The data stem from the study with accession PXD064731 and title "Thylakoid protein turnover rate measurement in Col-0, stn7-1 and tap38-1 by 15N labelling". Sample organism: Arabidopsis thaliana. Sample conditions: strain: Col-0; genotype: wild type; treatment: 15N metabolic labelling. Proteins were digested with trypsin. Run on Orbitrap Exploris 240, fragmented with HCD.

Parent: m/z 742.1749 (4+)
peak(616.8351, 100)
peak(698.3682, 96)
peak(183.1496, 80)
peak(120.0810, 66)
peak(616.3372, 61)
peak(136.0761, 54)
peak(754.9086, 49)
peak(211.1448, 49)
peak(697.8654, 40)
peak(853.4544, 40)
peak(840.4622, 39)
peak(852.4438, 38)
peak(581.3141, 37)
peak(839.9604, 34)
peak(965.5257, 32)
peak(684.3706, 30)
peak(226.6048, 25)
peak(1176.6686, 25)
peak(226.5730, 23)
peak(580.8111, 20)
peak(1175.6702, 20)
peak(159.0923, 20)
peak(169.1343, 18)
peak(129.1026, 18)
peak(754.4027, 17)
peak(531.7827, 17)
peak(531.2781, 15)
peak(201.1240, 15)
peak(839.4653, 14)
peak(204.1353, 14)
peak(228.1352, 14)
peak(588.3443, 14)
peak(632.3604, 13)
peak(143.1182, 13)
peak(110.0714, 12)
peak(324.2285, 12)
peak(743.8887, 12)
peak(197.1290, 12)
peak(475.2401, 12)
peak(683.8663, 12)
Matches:
1. IAAHEAAHFLVAYLIGLPILGYSLDIGK (good, 90%)
Modifications: none
Monoisotopic mass: 2964.6477 Da
Error: +7.7 ppm
Share of listed intensity explained: 44%
Backbone bonds with an ion: 11 of 27
Observed mass: 2964.670 Da
Order not shown by the fragments: I1-L10, I15-G16, P18-I19, G21-Y22, S23-I26, G27-K28
Fragment ions: [(110.0714, "imm H"), (120.0810, "imm F"), (129.1026, "y(1)-H2O"), (136.0761, "imm Y"), (204.1353, "y(2)"), (324.2285, "LPI internal"), (531.2781, "b(10)^2"), (531.7827, "b(10)^2 13C"), (580.8111, "b(11)^2"), (588.3443, "y(11)^2"), (616.3372, "b(12)^2"), (632.3604, "y(6)"), (697.8654, "b(13)^2"), (754.4027, "b(14)^2"), (839.4653, "b(16)^2"), (852.4438, "y(8)"), (853.4544, "y(8) 13C"), (965.5257, "y(9)"), (1175.6702, "y(11)"), (1176.6686, "y(11) 13C")]